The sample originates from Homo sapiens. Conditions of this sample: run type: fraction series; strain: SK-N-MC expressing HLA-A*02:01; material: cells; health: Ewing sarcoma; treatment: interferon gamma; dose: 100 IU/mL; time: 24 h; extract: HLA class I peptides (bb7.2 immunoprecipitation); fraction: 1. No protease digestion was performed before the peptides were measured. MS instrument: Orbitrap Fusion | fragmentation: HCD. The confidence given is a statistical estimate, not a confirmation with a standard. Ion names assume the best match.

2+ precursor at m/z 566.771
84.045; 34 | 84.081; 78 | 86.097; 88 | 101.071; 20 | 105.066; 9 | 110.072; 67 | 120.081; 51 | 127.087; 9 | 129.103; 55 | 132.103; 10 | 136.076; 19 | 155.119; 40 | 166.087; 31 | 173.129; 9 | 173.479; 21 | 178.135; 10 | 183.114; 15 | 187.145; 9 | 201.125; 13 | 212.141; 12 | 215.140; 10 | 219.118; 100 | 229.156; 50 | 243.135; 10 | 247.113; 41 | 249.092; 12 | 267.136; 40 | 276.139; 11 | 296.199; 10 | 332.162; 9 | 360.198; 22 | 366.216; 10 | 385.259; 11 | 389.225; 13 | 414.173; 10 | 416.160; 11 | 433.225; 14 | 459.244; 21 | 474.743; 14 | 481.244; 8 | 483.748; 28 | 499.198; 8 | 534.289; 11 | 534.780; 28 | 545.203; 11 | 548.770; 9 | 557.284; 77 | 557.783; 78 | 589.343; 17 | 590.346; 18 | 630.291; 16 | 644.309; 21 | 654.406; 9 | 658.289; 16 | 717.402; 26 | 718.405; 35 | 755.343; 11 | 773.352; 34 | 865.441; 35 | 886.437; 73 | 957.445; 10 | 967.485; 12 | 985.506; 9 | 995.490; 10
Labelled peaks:
- y1 +L, 132.103
- y2 +P, 229.156
- y3 +H, 366.216
- y4 +D, 481.244
- y5 +Y, 644.309
- y6 +E, 773.352
- y7 +L, 886.437
- y8 +V, 985.506
- b2 +M[Oxidation]V, 247.113
- b3 +L, 360.198
- y6-H2O, 755.343
- b2-CH4SO, 183.114
- b3-CH4SO, 296.199
- a2, 219.118
- int. YDH, 416.160
- int. EYDH, 545.203
- immonium E-H2O, 84.045
- immonium L/I, 86.097
- immonium H, 110.072
- immonium Y, 136.076
Suggested sequence: M[Oxidation]VLEYDHPL
Confidence in the match: 99%
Competing matches: none
Share of listed intensity explained: 40%
Backbone bonds with an ion: 8 of 8
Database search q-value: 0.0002
Observed mass: 1131.527 Da